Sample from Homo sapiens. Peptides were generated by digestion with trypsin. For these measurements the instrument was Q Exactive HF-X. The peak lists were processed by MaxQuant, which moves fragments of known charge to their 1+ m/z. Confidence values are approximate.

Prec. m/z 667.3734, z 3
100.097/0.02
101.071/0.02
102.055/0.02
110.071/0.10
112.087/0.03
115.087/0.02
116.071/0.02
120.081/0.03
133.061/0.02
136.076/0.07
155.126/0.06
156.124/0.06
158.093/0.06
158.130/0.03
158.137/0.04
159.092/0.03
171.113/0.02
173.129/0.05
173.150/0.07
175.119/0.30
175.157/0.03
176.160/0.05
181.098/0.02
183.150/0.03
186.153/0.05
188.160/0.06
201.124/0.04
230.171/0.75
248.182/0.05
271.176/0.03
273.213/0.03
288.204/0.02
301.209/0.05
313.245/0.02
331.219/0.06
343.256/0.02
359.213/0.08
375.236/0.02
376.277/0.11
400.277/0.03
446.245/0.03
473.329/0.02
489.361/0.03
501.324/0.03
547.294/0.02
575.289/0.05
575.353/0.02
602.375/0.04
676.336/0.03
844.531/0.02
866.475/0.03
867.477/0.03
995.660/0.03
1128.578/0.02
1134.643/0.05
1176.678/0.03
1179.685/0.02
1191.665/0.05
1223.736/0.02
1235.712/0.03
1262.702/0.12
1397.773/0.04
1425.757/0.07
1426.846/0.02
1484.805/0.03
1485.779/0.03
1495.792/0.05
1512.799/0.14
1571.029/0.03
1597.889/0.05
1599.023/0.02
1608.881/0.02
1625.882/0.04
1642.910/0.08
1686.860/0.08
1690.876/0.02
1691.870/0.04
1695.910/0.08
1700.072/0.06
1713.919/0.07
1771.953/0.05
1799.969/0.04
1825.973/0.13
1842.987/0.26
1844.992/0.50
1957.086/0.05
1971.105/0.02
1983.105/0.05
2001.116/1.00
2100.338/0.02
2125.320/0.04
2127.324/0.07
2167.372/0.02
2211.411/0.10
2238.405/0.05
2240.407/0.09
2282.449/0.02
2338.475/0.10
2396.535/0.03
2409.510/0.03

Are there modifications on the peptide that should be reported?
Yes. Present: a TMT 6/10/11-plex tag on the N-terminus and a TMT 6/10/11-plex tag on K6.

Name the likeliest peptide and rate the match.
  [TMT6plex]-ESETTK[TMT6plex]GAYSLSIR | confident

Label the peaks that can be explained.
imm(E) at 102.06 | imm(R-NH3) at 112.09 | imm(Y) at 136.08 | y1-NH3 at 158.09 | y1 at 175.12 | intact tag at 230.17 | y2-NH3 at 271.18 | y2 at 288.20 | a1 at 331.22 | b1 at 359.21 | y3 at 375.24 | b2 at 446.25 | a3 at 547.29 | b3 at 575.29 | y5 at 575.35 | b4 at 676.34 | y8 at 866.48 | b6 at 1134.64 | b7 at 1191.67 | y9 at 1223.74 | b8 at 1262.70 | a9 at 1397.77 | b9 at 1425.76 | a10 at 1484.81 | b10 at 1512.80 | a11 at 1597.89 | b11 at 1625.88

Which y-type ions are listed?
y1, y2, y3, y5, y8 and y9.

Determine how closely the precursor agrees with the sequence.
m/z (calc) = 667.3737; error = -0.4 ppm.

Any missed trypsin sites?
Yes: after K6 (1 in all).